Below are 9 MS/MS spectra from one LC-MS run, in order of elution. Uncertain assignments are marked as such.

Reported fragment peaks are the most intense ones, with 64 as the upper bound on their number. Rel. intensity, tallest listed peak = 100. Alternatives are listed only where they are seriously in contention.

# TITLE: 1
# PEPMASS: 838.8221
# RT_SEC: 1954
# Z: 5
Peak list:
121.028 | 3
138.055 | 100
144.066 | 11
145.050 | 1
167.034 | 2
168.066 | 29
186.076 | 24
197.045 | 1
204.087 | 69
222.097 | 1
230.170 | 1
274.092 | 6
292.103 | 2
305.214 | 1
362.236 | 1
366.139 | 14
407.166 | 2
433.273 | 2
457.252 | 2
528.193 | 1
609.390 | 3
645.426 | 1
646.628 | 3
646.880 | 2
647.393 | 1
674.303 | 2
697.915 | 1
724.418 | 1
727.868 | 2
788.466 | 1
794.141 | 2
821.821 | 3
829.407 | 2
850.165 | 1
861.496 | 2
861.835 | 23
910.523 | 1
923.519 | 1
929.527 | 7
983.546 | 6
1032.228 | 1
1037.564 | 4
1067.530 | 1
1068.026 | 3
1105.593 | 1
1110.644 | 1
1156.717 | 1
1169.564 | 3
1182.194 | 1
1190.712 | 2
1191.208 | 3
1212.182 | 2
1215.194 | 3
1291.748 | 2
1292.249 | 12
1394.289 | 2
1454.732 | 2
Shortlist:
  [+304.2071]-QVIQNVTHK[+304.2071]DSAK[+304.2071], glycosylated (about 1810 Da of glycan, composition uncertain) [fairly confident]
Measured neutral mass: 4189.074 Da
Explained peaks: 609.39 = y(3) +SAK[+304.2071], 724.42 = y(4) +D, 1156.72 = y(5) +K[+304.2071], 647.39 = y(6)²⁺ +H, 697.92 = y(7)²⁺ +T, 433.27 = b(1) +[+304.2071]-Q, 645.43 = b(3) +VI, 138.06 = HexNAc fragment oxonium, 144.07 = HexNAc fragment oxonium, 168.07 = HexNAc-2H2O oxonium, 186.08 = HexNAc-H2O oxonium, 204.09 = HexNAc oxonium, 366.14 = HexHexNAc oxonium, 528.19 = Hex2HexNAc oxonium, 646.63 = Y1⁴⁺, 794.14 = Y0³⁺, 861.84 = Y1³⁺, 910.52 = Y1+Fuc³⁺, 929.53 = Y2³⁺, 983.55 = Y3³⁺, 1037.56 = Y4³⁺, 1190.71 = Y0²⁺, 1292.25 = Y1²⁺, 305.21 = cleaved tag, 646.88 = Y1⁴⁺ M+1, 1191.21 = Y0²⁺ M+1

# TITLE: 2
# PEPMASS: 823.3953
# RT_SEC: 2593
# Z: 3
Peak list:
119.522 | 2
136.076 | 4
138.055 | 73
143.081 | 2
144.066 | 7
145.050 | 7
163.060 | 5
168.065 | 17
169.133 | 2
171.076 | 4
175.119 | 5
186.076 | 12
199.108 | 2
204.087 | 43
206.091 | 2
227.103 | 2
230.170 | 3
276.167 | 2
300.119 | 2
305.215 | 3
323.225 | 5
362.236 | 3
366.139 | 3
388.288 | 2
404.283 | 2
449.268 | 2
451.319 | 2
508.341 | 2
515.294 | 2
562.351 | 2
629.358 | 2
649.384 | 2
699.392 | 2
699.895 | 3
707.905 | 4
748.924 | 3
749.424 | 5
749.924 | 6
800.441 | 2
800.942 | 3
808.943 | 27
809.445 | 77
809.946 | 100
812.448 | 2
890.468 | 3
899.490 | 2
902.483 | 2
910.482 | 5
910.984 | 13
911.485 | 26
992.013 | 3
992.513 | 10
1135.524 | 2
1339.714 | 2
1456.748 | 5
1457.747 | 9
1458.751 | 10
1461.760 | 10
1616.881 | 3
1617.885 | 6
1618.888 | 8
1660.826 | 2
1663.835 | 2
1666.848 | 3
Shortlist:
  [+304.2071]-GSLSYLN[+1054.3700]VTR [fairly confident]
Protein: Cathepsin D (CTSD, P07339); Taxon: Homo sapiens; Measured neutral mass: 2467.164 Da; Order not shown by the fragments: L6-V8
Explained peaks: 175.12 = y(1) +R, 276.17 = y(2) +T, 362.24 = b(1) +[+304.2071]-G, 449.27 = b(2) +S, 562.35 = b(3) +L, 649.38 = b(4) +S, 812.45 = b(5) +Y, 138.06 = HexNAc fragment oxonium, 144.07 = HexNAc fragment oxonium, 168.07 = HexNAc-2H2O oxonium, 186.08 = HexNAc-H2O oxonium, 204.09 = HexNAc oxonium, 366.14 = HexHexNAc oxonium, 808.94 = Y1²⁺, 910.48 = Y2²⁺, 1616.88 = Y1, 136.08 = imm. Y, 305.22 = cleaved tag, 1617.89 = Y1 M+1, 1618.89 = Y1 M+2

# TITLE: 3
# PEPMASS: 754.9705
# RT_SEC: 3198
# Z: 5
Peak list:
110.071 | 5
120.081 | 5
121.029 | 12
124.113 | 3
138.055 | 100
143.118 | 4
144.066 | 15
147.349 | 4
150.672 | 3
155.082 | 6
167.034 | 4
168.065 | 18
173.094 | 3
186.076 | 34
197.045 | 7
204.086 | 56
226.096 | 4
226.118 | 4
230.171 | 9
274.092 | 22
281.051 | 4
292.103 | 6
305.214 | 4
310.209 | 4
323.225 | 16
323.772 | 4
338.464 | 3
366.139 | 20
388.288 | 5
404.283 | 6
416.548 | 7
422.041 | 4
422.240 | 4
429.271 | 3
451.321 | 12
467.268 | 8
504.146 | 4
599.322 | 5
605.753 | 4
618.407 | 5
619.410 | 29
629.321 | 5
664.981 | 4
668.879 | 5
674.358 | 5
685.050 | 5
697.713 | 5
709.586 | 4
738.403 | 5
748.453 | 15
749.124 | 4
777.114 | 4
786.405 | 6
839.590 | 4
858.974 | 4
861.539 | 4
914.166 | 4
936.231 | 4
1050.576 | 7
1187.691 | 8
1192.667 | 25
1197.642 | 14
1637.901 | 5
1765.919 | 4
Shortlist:
  [+304.2071]-VSGTVSTNFPQTIEPAK[+304.2071], carrying O-linked sugar of composition HexNAc3Hex3NeuAc1 (+1386.492 Da) at an undetermined site [fairly confident]
Measured neutral mass: 3769.816 Da
Explained peaks: 451.32 = y(1) +K[+304.2071], 619.41 = y(3) +PA, 310.21 = y(3)²⁺, 861.54 = y(5) +IE, 1187.69 = y(8) +PQT, 404.28 = b(1) +[+304.2071]-V, 748.45 = b(5), 1050.58 = b(8) +STN, 1197.64 = b(9) +F, 1765.92 = b(14), 138.06 = HexNAc fragment oxonium, 144.07 = HexNAc fragment oxonium, 168.07 = HexNAc-2H2O oxonium, 186.08 = HexNAc-H2O oxonium, 204.09 = HexNAc oxonium, 274.09 = NeuAc-H2O oxonium, 292.10 = NeuAc oxonium, 366.14 = HexHexNAc oxonium, 1192.67 = Y0²⁺, 226.12 = internal-PQ, 120.08 = imm. F, 305.21 = cleaved tag

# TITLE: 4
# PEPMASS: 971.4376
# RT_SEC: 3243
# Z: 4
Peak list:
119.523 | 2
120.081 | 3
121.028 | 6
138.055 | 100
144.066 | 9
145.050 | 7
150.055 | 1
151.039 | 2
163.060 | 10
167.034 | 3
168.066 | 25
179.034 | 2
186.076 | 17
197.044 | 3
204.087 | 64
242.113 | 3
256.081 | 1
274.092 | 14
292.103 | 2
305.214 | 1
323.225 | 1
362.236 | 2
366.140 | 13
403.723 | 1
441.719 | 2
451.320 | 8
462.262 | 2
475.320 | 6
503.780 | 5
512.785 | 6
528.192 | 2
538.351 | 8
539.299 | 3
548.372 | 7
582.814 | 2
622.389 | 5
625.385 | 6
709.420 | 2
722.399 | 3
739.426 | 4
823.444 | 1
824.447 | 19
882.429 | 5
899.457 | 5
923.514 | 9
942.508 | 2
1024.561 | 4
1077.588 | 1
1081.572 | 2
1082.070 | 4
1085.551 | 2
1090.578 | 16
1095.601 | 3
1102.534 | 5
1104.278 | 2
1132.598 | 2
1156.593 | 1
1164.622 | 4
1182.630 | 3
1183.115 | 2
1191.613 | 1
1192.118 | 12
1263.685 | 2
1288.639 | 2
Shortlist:
  [+304.2071]-GIFSDVTASVC[+57.0215]NSSK[+304.2071], glycosylated (about 1703 Da of glycan, composition uncertain) [fairly confident]
Measured neutral mass: 3881.721 Da
Explained peaks: 451.32 = y(1) +K[+304.2071], 538.35 = y(2) +S, 625.39 = y(3) +S, 739.43 = y(4) +N, 899.46 = y(5) +C[+57.0215], 1085.55 = y(7) +SV, 1156.59 = y(8) +A, 362.24 = b(1) +[+304.2071]-G, 475.32 = b(2) +I, 622.39 = b(3) +F, 709.42 = b(4) +S, 824.45 = b(5) +D, 923.51 = b(6) +V, 1024.56 = b(7) +T, 1095.60 = b(8) +A, 1182.63 = b(9) +S, 722.40 = y(4)-NH3, 882.43 = y(5)-NH3, 441.72 = y(5)-NH3²⁺, 1077.59 = b(8)-H2O, 1164.62 = b(9)-H2O, 1263.69 = b(10)-H2O, 138.06 = HexNAc fragment oxonium, 144.07 = HexNAc fragment oxonium, 168.07 = HexNAc-2H2O oxonium, 186.08 = HexNAc-H2O oxonium, 204.09 = HexNAc oxonium, 366.14 = HexHexNAc oxonium, 528.19 = Hex2HexNAc oxonium, 1090.58 = Y0²⁺, 1192.12 = Y1²⁺, 120.08 = imm. F, 305.21 = cleaved tag

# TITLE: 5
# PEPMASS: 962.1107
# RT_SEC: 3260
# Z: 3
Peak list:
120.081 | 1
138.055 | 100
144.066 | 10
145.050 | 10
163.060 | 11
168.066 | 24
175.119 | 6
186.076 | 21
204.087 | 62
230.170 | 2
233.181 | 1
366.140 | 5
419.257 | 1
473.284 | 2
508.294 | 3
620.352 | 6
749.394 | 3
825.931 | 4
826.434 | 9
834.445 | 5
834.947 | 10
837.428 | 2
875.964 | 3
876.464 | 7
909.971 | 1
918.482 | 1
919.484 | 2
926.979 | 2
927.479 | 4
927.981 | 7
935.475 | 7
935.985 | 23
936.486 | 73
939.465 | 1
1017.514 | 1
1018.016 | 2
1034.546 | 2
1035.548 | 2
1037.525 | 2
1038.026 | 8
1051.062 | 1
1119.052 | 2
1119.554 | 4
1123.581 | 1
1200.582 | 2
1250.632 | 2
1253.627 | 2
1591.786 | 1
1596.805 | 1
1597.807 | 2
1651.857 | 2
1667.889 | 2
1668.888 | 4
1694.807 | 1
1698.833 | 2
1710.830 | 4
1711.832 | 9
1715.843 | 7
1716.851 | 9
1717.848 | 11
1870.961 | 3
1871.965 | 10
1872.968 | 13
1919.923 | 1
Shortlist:
  [+304.2071]-N[+1216.4229]NTVWEFANIR [fairly confident]
Protein: Olfactomedin-like protein 1 (OLFML1, Q6UWY5); Taxon: Homo sapiens; Measured neutral mass: 2883.310 Da; Order not shown by the fragments: N2-T3, A8-I10
Explained peaks: 175.12 = y(1) +R, 473.28 = y(4) +ANI, 620.35 = y(5) +F, 749.39 = y(6) +E, 935.48 = y(7) +W, 1034.55 = y(8) +V, 419.26 = b(1) +[+304.2071]-N, 1017.51 = y(8)-NH3, 138.06 = HexNAc fragment oxonium, 144.07 = HexNAc fragment oxonium, 168.07 = HexNAc-2H2O oxonium, 186.08 = HexNAc-H2O oxonium, 204.09 = HexNAc oxonium, 366.14 = HexHexNAc oxonium, 834.45 = Y0²⁺, 935.99 = Y1²⁺, 1037.53 = Y2²⁺, 1667.89 = Y0, 1870.96 = Y1, 120.08 = imm. F, 834.95 = Y0²⁺ M+1, 1035.55 = y(8) M+1

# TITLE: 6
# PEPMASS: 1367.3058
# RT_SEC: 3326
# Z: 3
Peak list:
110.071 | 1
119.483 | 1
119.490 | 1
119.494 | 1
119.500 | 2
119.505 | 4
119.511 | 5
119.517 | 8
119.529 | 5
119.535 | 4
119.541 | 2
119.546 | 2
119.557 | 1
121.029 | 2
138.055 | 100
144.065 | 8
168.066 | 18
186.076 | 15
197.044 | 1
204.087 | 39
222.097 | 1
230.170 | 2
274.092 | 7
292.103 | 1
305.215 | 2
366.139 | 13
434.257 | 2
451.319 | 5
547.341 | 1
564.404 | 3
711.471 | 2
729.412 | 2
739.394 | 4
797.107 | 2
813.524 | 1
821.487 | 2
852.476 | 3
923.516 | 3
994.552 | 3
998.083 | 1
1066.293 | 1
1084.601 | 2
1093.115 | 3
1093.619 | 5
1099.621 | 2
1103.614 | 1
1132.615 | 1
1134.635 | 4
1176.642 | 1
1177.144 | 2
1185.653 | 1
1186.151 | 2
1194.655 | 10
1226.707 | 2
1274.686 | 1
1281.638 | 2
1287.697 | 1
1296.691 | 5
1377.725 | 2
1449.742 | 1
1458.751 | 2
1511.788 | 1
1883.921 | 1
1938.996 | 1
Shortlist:
  [+304.2071]-TFADLAAHN[+1913.6770]QTFLK[+304.2071] via the M+1 peak [fairly confident]
Protein: Collagen alpha-6(VI) chain (COL6A6, A6NMZ7); Taxon: Homo sapiens; Measured neutral mass: 4098.896 Da (M+1 peak); Order not shown by the fragments: T1-D4, H8-T11
Explained peaks: 451.32 = y(1) +K[+304.2071], 564.40 = y(2) +L, 711.47 = y(3) +F, 739.39 = b(4), 852.48 = b(5) +L, 923.52 = b(6) +A, 994.55 = b(7) +A, 138.06 = HexNAc fragment oxonium, 144.07 = HexNAc fragment oxonium, 168.07 = HexNAc-2H2O oxonium, 186.08 = HexNAc-H2O oxonium, 204.09 = HexNAc oxonium, 274.09 = NeuAc-H2O oxonium, 292.10 = NeuAc oxonium, 366.14 = HexHexNAc oxonium, 1093.12 = Y0²⁺, 1194.66 = Y1²⁺, 110.07 = imm. H, 305.22 = cleaved tag, 1093.62 = Y0²⁺ M+1

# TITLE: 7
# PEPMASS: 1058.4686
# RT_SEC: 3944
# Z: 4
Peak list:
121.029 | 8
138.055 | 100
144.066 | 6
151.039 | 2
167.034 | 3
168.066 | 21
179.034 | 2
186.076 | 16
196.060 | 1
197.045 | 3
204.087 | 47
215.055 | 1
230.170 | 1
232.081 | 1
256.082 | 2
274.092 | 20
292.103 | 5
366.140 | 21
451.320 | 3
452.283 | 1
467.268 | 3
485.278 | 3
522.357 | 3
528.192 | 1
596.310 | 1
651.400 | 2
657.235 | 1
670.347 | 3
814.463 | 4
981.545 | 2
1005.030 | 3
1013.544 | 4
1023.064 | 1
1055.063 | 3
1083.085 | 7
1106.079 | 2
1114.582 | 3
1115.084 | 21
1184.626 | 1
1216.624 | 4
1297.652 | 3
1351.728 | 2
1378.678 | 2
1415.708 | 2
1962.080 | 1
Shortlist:
  [+304.2071]-FLN[+2204.7724]DTM[+15.9949]AVYEAK[+304.2071] [fairly confident]
Protein: Kallistatin (SERPINA4, P29622); Taxon: Homo sapiens; Measured neutral mass: 4229.845 Da; Order not shown by the fragments: L2-V8
Explained peaks: 451.32 = y(1) +K[+304.2071], 522.36 = y(2) +A, 651.40 = y(3) +E, 814.46 = y(4) +Y, 452.28 = b(1) +[+304.2071]-F, 1114.58 = y(7)-NH3, 138.06 = HexNAc fragment oxonium, 144.07 = HexNAc fragment oxonium, 168.07 = HexNAc-2H2O oxonium, 186.08 = HexNAc-H2O oxonium, 204.09 = HexNAc oxonium, 274.09 = NeuAc-H2O oxonium, 292.10 = NeuAc oxonium, 366.14 = HexHexNAc oxonium, 528.19 = Hex2HexNAc oxonium, 657.24 = HexHexNAcNeuAc oxonium, 1013.54 = Y0²⁺, 1115.08 = Y1²⁺, 1216.62 = Y2²⁺, 1297.65 = Y3²⁺, 1378.68 = Y4²⁺

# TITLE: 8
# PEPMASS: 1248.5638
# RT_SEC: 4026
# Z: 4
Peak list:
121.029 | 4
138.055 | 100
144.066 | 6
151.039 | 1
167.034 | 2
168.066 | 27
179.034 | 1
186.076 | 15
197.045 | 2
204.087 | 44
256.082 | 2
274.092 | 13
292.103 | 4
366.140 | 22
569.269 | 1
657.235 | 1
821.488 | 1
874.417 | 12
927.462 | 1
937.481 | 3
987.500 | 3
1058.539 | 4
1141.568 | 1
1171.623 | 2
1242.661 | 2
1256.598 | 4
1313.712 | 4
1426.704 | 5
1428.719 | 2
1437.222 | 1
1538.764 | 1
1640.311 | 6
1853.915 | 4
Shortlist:
  [+304.2071]-N[+1913.6770]ISDGFDGIPDNVDAALALPAHSYSGR via the M+1 peak [fairly confident]
Protein: Vitronectin (VTN, P04004); Taxon: Homo sapiens; Measured neutral mass: 4990.226 Da (M+1 peak); Order not shown by the fragments: N1-I9, P10-V13, D14-A15, P20-H22, S23-R27
Explained peaks: 569.27 = y(5), 874.42 = y(8) +PAH, 987.50 = y(9) +L, 1058.54 = y(10) +A, 1171.62 = y(11) +L, 1242.66 = y(12) +A, 1428.72 = y(14) +DA, 1853.92 = y(18), 927.46 = y(18)²⁺, 138.06 = HexNAc fragment oxonium, 144.07 = HexNAc fragment oxonium, 168.07 = HexNAc-2H2O oxonium, 186.08 = HexNAc-H2O oxonium, 204.09 = HexNAc oxonium, 274.09 = NeuAc-H2O oxonium, 292.10 = NeuAc oxonium, 366.14 = HexHexNAc oxonium, 657.24 = HexHexNAcNeuAc oxonium, 1538.76 = Y0²⁺, 1640.31 = Y1²⁺

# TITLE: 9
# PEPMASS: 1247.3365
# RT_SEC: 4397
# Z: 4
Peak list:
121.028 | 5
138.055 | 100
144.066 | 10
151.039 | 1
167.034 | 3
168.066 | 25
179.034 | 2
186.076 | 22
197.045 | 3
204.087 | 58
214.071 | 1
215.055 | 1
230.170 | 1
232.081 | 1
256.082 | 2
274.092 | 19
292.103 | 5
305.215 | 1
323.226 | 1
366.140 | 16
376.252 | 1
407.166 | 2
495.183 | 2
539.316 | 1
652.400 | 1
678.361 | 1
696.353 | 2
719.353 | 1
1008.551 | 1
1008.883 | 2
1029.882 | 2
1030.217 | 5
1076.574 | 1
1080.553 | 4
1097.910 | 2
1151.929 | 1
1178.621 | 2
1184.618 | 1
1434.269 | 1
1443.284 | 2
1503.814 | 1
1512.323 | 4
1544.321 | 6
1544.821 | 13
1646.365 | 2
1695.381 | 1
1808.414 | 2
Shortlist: unknown
Measured neutral mass: 4985.317 Da

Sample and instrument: The sample material stems from Homo sapiens. Guanidine HCl extracts of valve leaflets; reduction, alkylation, trypsin/LysC digestion, C18 cleanup, TMTpro 16plex labelling, HILIC-Z glycopeptide enrichment into 16 fractions; nanoLC C18 on Orbitrap Ascend with HCD-alt-EThcD. Protein cleavage by trypsin. The instrument in this experiment was Orbitrap Ascend; ions were fragmented by HCD.